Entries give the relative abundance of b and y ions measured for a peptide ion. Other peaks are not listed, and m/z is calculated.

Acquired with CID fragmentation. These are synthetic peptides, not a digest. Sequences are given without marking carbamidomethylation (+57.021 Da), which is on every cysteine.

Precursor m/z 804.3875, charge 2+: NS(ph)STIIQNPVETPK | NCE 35
244.166 30 y2
282.049 20 b2
345.213 180 y3
369.081 10 b3
470.128 20 b4
474.256 60 y4
573.324 10 y5
583.212 40 b5
620.351 10 y11^2+
663.867 20 y12^2+
670.377 380 y6
696.296 40 b6
747.366 340 y13^2+
784.420 599 y7
824.355 40 b7
912.479 759 y8
938.398 100 b8
1025.563 999 y9
1035.451 10 b9
1134.519 30 b10
1138.647 190 y10
1239.694 70 y11
1263.562 90 b11
1326.726 20 y12
1364.609 40 b12

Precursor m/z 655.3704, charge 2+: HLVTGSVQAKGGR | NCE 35
232.140 10 y2
251.150 390 b2
289.162 60 y3
350.219 130 b3
358.214 10 y7^2+
417.257 70 y4
451.266 90 b4
480.765 60 y10^2+
488.294 70 y5
508.288 50 b5
511.293 50 b10^2+
530.299 110 y11^2+
586.841 270 y12^2+
595.320 70 b6
616.353 140 y6
694.388 60 b7
715.421 60 y7
802.453 90 y8
822.447 80 b8
859.474 240 y9
893.484 90 b9
960.522 739 y10
1021.579 80 b10
1059.591 999 y11
1135.622 20 b12
1172.675 70 y12

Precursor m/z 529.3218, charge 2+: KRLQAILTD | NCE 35
235.092 300 y2
285.203 70 b2
299.195 40 b5^2+
348.177 150 y3
355.737 190 b6^2+
398.287 450 b3
412.279 380 b7^2+
461.261 50 y4
462.803 999 b8^2+
465.274 80 y8^2+
597.383 150 b5
660.356 80 y6
710.467 769 b6
773.440 30 y7
823.551 689 b7
924.599 60 b8
929.541 50 y8

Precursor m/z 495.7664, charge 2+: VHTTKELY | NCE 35
182.081 120 y1
220.119 210 b4^2+
237.135 809 b2
276.655 10 y4^2+
295.165 70 y2
338.182 100 b3
348.687 10 b6^2+
405.229 430 b7^2+
424.208 30 y3
439.230 30 b4
446.232 549 y7^2+
552.303 40 y4
567.325 30 b5
653.350 150 y5
696.367 60 b6
754.398 999 y6
809.452 180 b7

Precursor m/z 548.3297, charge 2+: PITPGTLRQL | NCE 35
211.144 180 b2
312.192 410 b3
392.737 90 y7^2+
416.262 30 y3
443.261 390 y8^2+
482.782 80 b9^2+
529.346 30 y4
630.393 30 y5
687.415 60 y6
784.468 999 y7
836.499 20 b8
885.515 480 y8
998.599 10 y9

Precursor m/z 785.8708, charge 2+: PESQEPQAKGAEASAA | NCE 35
248.124 10 y3
314.135 80 b3
442.193 100 b4
448.204 20 y5
452.230 40 y10^2+
498.243 20 b9^2+
500.757 10 y11^2+
526.754 40 b10^2+
562.273 20 b11^2+
565.278 20 y12^2+
571.236 709 b5
576.262 60 y7
626.794 240 b12^2+
629.307 40 y13^2+
662.312 330 b13^2+
668.289 120 b6
672.823 170 y14^2+
704.357 220 y8
705.828 360 b14^2+
737.344 180 y15^2+
741.347 649 b15^2+
775.394 90 y9
796.347 80 b7
867.384 330 b8
903.453 30 y10
995.479 300 b9
1000.506 999 y11
1052.501 50 b10
1123.538 140 b11
1129.548 100 y12
1252.580 170 b12
1257.607 30 y13
1323.618 60 b13
1344.639 110 y14

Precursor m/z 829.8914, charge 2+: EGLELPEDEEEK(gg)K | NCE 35
300.155 20 b3
389.251 30 y2
429.198 40 b4
518.293 20 y3
542.282 70 b5
559.254 90 y8^2+
615.796 80 y9^2+
647.336 30 y4
680.317 30 y10^2+
736.859 30 y11^2+
765.370 20 y12^2+
776.378 60 y5
883.404 20 b8
891.405 40 y6
1020.448 20 y7
1117.501 999 y8
1230.585 120 y9
1270.532 10 b11
1359.627 20 y10
1512.670 20 b12

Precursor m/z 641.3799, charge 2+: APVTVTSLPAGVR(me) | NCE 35
189.135 10 y1
268.166 90 b3
288.203 10 y2
345.224 20 y3
369.213 70 b4
407.743 10 y8^2+
416.262 30 y4
457.277 20 y9^2+
468.282 210 b5
507.801 20 y10^2+
513.314 899 y5
557.335 30 y11^2+
569.329 150 b6
605.861 180 y12^2+
626.398 290 y6
656.361 40 b7
713.430 420 y7
769.445 160 b8
814.478 999 y8
913.547 190 y9
1014.594 260 y10
1093.625 30 b12
1113.663 50 y11

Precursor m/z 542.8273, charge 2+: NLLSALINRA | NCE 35
228.134 50 b2
341.218 100 b3
360.199 80 y3
428.250 70 b4
429.264 70 y8^2+
473.283 100 y4
485.806 100 y9^2+
498.303 999 b9^2+
499.287 180 b5
586.367 70 y5
612.372 80 b6
657.404 40 y6
725.456 70 b7
744.436 200 y7
839.499 30 b8
857.520 130 y8
970.604 10 y9

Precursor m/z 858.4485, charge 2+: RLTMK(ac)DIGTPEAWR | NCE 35
361.198 10 y2
371.240 10 b3
432.235 200 y3
502.281 20 b4
529.787 10 b9^2+
561.278 10 y4
642.834 10 b11^2+
658.331 90 y5
672.386 50 b5
673.332 30 y11^2+
723.856 20 y12^2+
759.378 30 y6
771.393 80 b13^2+
787.413 999 b6
816.400 80 y7
900.497 70 b7
929.484 999 y8
957.519 40 b8
1044.511 70 y9
1058.566 150 b9
1214.616 20 y10
1284.662 250 b11
1345.657 20 y11
1355.699 90 b12
1446.705 30 y12
1541.778 80 b13
1559.789 40 y13

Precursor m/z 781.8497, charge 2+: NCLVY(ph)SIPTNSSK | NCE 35
275.081 100 b2
321.177 20 y3
373.706 30 y7^2+
388.165 180 b3
435.220 20 y4
487.233 110 b4
536.267 60 y5
538.737 20 y9^2+
588.271 30 y10^2+
633.320 999 y6
644.813 80 y11^2+
724.828 110 y12^2+
730.263 160 b5
746.404 250 y7
817.295 50 b6
833.436 150 y8
930.379 210 b7
1027.432 20 b8
1076.466 490 y9
1175.534 280 y10
1242.522 20 b10
1288.618 170 y11
1329.554 30 b11
1416.587 40 b12

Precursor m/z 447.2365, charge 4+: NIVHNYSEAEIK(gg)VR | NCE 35
175.119 10 y1
228.134 60 b2
258.666 10 y3^2+
274.187 50 y2
315.208 30 y4^2+
327.203 10 b3
349.193 10 y8^3+
371.188 10 b6^2+
379.730 20 y5^2+
403.547 10 y9^3+
414.704 10 b7^2+
415.248 50 y6^2+
479.769 30 y7^2+
487.248 30 y11^3+
504.920 10 b12^3+
514.743 70 b9^2+
516.325 50 y3
520.271 999 y12^3+
523.285 50 y8^2+
557.965 40 y13^3+
579.265 30 b10^2+
629.409 20 y4
661.839 10 y10^2+